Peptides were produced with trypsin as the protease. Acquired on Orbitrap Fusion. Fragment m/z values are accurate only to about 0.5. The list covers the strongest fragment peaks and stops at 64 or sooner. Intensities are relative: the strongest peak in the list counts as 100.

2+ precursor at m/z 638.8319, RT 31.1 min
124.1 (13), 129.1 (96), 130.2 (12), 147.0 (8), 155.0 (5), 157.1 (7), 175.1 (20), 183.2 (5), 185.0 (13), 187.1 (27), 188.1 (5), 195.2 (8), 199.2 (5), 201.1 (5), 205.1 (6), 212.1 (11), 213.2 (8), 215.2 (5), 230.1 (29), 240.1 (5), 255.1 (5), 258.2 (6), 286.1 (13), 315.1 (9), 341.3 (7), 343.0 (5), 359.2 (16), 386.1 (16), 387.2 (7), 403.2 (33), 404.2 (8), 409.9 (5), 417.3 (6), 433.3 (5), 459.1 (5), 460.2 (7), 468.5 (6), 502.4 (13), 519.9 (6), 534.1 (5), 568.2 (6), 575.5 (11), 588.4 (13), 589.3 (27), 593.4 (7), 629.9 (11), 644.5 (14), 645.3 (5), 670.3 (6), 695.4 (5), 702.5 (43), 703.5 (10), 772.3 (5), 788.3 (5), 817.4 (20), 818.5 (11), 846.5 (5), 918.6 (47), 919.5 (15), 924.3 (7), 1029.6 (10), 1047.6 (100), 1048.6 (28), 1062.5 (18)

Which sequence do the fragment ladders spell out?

The precursor sits at m/z 638.8319 with charge 2+, so the neutral mass is 1275.649 Da.

y ladder, read from the C-terminal end, beginning with water plus a proton (19.018):
y1 175.1: +156.1 = R
y3 403.2: +228.1 = a mass that would fit D + L/I, or E + V, or M + P, or N + N
y4 502.4: +99.2 = V
y5 589.3: +86.9 = S
y6 702.5: +113.2 = L/I
y7 817.4: +114.9 = D
y8 918.6: +101.2 = T
y9 1047.6: +129.0 = E
Intact peptide (MH+) less the final y ion: 229.1 = a mass that would fit D + N, or K/Q + T

b series, read from the N-terminus, starting from a proton (1.007):
b2 230.1: +229.1 = a mass that would fit D + N, or K/Q + T
b3 359.2: +129.1 = E
b4 460.2: +101.0 = T
b5 575.5: +115.3 = D

Result: (229.1 Da)ETDLSV(228.1 Da)R, incomplete where a mass is shown. Any L could be I.

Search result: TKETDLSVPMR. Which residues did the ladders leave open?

Gap 229.1 -> TK (229.143)
Gap 228.1 -> PM (228.093)
Whole peptide: calculated 1275.649 Da, measured 1275.649.

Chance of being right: 99%
Fragment matches: 1047.6 (y9), 918.6 (y8), 702.5 (y6), 403.2 (y3), 230.1 (b2), 1048.6 (y9 13C), 589.3 (y5), 175.1 (y1), 817.4 (y7), 359.2 (b3), 386.1 (y3-NH3), 919.5 (y8 13C), 588.4 (y10(2+)), 502.4 (y4), 818.5 (y7 13C), 212.1 (b2-H2O), 575.5 (b5), 629.9 (precursor-H2O(2+)), 1029.6 (y9-H2O), 703.5 (y6 13C), 404.2 (y3 13C), 460.2 (b4), 157.1 (y1-H2O), 341.3 (b3-H2O), 670.3 (b6-H2O), 846.5 (a8)